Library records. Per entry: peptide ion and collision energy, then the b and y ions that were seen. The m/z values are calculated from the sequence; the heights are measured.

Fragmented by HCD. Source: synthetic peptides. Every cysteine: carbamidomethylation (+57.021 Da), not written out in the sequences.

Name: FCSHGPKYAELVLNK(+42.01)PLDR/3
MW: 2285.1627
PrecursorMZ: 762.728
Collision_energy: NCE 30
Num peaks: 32
175.119 23 y1
308.106 11 b2
335.698 5 y5++
392.719 6 y6++
403.230 2 y3
407.687 2 b7++
449.261 7 y7++
489.219 5 b8++
500.283 77 y4
524.737 6 b9++
532.197 7 b4
589.258 31 b10++
645.800 64 b11++
670.388 27 y5
695.335 30 b12++
751.877 6 b13++
784.431 99 y6
814.366 10 b7
877.994 2 y15++
893.951 9 b15++
897.515 100 y7
946.523 2 y16++
977.430 2 b8
990.039 5 y17++
996.584 37 y8
1048.467 9 b9
1109.668 12 y9
1177.510 14 b10
1238.710 6 y10
1290.594 12 b11
1389.662 12 b12
1502.746 2 b13

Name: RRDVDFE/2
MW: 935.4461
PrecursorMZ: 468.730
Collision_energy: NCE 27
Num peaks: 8
148.060 6 y1
295.129 7 y2
321.670 100 b5++
395.204 8 b6++
410.156 1 y3
428.236 3 b3
509.224 2 y4
642.332 2 b5

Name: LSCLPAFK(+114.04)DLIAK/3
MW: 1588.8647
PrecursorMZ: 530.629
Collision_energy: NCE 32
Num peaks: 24
147.113 15 y1
201.123 19 b2
218.150 26 y2
331.234 8 y3
361.154 24 b3
401.245 3 y6++
444.318 9 y4
474.238 8 b4
474.779 11 y7++
510.298 3 y8++
558.824 100 y9++
571.291 2 b5
615.366 14 y10++
642.328 4 b6
686.868 1 b11++
695.382 4 y11++
738.898 7 y12++
789.396 2 b7
801.483 16 y6
948.551 16 y7
1019.588 10 y8
1116.641 61 y9
1146.561 1 b9
1229.725 3 y10

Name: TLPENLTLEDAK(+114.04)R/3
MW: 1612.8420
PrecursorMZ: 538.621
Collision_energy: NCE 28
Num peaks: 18
215.139 19 b2
302.164 2 y4++
366.685 2 y5++
417.257 3 y2
423.227 3 y6++
488.294 6 y3
530.293 2 y8++
555.277 8 b5
587.315 2 y9++
603.321 15 y4
651.836 2 y10++
668.361 5 b6
700.362 100 y11++
732.363 19 y5
845.448 12 y6
946.495 12 y7
1059.579 2 y8
1173.622 5 y9

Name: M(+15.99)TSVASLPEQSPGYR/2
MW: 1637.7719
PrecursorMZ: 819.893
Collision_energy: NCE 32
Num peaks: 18
175.119 3 y1
249.090 30 b2
336.122 5 b3
435.191 3 b4
467.225 3 y8++
492.257 11 y4
506.228 3 b5
579.289 7 y5
593.260 1 b6
707.347 7 y6
836.390 2 y7
933.442 100 y8
1046.526 15 y9
1133.559 34 y10
1204.596 39 y11
1303.664 11 y12
1390.696 10 y13
1491.744 1 y14

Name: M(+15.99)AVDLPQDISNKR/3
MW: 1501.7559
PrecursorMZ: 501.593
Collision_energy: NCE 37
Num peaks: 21
175.119 26 y1
219.080 23 b2
252.648 4 y4++
303.214 6 y2
309.190 9 y5++
318.148 17 b3
366.704 2 y6++
417.257 11 y3
430.733 7 y7++
433.175 17 b4
479.259 100 y8++
504.289 80 y4
535.801 9 y9++
546.259 11 b5
593.315 3 y10++
617.373 51 y5
732.400 76 y6
860.458 31 y7
957.511 42 y8
1070.595 2 y9
1185.622 2 y10